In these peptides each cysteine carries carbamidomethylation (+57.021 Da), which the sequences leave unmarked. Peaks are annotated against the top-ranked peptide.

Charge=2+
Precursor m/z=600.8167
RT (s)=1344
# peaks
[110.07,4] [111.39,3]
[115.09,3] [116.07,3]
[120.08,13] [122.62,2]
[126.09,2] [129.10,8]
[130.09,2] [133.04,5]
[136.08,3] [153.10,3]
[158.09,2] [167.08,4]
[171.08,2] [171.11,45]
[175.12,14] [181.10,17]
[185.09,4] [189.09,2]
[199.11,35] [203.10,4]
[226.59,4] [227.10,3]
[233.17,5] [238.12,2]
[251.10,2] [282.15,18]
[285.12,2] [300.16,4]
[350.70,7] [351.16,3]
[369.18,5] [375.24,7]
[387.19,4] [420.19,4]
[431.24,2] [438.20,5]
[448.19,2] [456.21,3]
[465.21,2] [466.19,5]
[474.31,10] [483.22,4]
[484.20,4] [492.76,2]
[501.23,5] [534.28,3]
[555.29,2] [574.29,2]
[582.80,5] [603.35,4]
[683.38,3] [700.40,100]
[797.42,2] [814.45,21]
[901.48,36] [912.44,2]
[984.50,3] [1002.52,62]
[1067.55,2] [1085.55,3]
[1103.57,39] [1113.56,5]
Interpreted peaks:
| m/z | ion |
|---|---|
| 700.40 | y6 |
| 1002.52 | y9 |
| 171.11 | a2 |
| 1103.57 | y10 |
| 901.48 | y8 |
| 199.11 | b2 |
| 814.45 | y7 |
| 282.15 | b3-H2O |
| 181.10 | b2-H2O |
| 175.12 | y1 |
| 474.31 | y4 |
| 375.24 | y3 |
| 350.70 | y6^2+ |
| 369.18 | b4-H2O |
| 501.23 | b5 |
| 483.22 | b5-H2O |
| 603.35 | y5 |
| 300.16 | b3 |
| 387.19 | b4 |
| 484.20 | b5-NH3 |
| 185.09 | int TT-H2O |
| 203.10 | int TT |
| 984.50 | y9-H2O |
| 1085.55 | y10-H2O |
| 227.10 | int PE |
| 683.38 | y6-NH3 |
| 797.42 | y7-NH3 |
| 492.76 | y9-H2O^2+ |
| 171.08 | int TS-H2O |
| 189.09 | int TS |
| 158.09 | y1-NH3 |
Sequence: PTTSNPEVSIR, 0.99
Mods: none; Precursor error: +3.5 ppm; Backbone bonds with an ion: 9 of 10; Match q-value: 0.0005; Taxon: Arabidopsis thaliana; Peptide ends: one end was not made by the enzyme; Order taken from the database: S9-I10

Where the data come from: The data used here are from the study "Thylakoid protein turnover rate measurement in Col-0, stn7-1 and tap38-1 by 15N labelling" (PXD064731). The sample under study is from Arabidopsis thaliana. Conditions of this sample: strain: Col-0; genotype: wild type; treatment: 15N metabolic labelling. Digestion protease: trypsin. Spectra were recorded on Orbitrap Exploris 240 using HCD fragmentation.